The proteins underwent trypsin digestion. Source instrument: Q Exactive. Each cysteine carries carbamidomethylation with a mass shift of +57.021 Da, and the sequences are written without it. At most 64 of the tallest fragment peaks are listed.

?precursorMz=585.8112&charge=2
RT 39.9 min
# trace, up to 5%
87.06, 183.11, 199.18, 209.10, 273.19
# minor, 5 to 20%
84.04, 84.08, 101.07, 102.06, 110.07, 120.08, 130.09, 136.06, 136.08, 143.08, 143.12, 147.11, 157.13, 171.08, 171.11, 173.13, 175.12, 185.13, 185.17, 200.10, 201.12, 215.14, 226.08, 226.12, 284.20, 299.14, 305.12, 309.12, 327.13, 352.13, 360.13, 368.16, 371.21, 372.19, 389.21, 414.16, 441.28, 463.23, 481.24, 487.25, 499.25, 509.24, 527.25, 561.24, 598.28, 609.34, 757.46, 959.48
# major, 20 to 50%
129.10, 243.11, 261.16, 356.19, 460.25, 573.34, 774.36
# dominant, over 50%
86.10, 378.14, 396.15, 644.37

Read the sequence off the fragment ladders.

Precursor neutral mass is 1169.608 Da (m/z 585.8112, charge state 2+).

The y series is read from the C-terminus and starts from water plus a proton (19.018):
y1 147.11: +128.09 = K
y2 261.16: +114.05 = N
y3 389.21: +128.05 = Q
y4 460.25: +71.04 = A
y5 573.34: +113.09 = L/I
y6 644.37: +71.03 = A
y7 757.46: +113.09 = L/I
Delta (MH+ - last y): 413.16 = a gap, left open

b ladder as read from the N-terminus, with a proton (1.007) as the base:
b 226.08: +225.07 = a gap, left open
b 327.13: +101.05 = T
b 414.16: +87.03 = S
b 527.25: +113.09 = L/I
b 598.28: +71.03 = A

These singly charged ions give only part of the sequence: [gap 225.07]TSLALAQNK. L = Leu or Ile.

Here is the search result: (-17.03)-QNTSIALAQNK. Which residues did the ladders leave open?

(-17.03)-QN accounts for the 225.07 gap (calc. 225.075).
Its calculated mass is 1169.604 Da, and the precursor gives 1169.608.

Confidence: confident
Assignments:
- 147.11: y1
- 261.16: y2
- 389.21: y3
- 460.25: y4
- 573.34: y5
- 644.37: y6
- 757.46: y7
- 226.08: b2
- 327.13: b3
- 414.16: b4
- 527.25: b5
- 598.28: b6
- 129.10: y1-H2O
- 130.09: y1-NH3
- 371.21: y3-H2O
- 372.19: y3-NH3
- 309.12: b3-H2O
- 396.15: b4-H2O
- 509.24: b5-H2O
- 84.04: a1
- 299.14: a3
- 499.25: a5
- 157.13: internal-IA-CO
- 173.13: internal-SI-CO
- 183.11: internal-SI-H2O
- 185.13: internal-IA
- 200.10: internal-AQ
- 201.12: internal-SI
- 243.11: internal-QN
- 84.08: imm(K-NH3)
- 86.10: imm(L/I)
- 87.06: imm(N)
- 101.07: imm(Q)